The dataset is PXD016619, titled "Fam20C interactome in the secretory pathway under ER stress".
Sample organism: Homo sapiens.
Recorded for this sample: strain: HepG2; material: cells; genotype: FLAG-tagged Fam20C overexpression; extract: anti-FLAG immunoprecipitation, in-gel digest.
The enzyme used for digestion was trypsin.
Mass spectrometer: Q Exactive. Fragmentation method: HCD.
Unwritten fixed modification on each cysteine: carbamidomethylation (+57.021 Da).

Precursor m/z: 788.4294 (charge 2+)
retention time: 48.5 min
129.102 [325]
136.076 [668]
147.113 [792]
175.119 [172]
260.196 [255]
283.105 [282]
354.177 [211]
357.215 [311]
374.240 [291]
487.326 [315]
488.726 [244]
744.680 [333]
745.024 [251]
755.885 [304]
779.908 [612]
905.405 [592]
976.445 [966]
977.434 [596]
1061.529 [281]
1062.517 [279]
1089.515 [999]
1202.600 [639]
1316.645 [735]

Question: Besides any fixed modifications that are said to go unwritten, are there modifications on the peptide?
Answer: Negative.

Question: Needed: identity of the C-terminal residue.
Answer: Lysine, i.e. K.

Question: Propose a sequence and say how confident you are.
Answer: RQAQEYEALLNIK, 99%

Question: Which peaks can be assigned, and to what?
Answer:
* 147.113 = y1
* 260.196 = y2
* 374.240 = y3
* 487.326 = y4
* 905.405 = b7
* 976.445 = b8
* 488.726 = b8++
* 1089.515 = b9
* 1202.600 = b10
* 1316.645 = b11
* 129.102 = y1-H2O
* 357.215 = y3-NH3
* 1061.529 = a9
* 779.908 = precursor-NH3++
* 136.076 = immonium Y

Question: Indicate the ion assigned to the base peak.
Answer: m/z 1089.515 represents b9, namely the first 9 residues (RQAQEYEAL), charge 1+.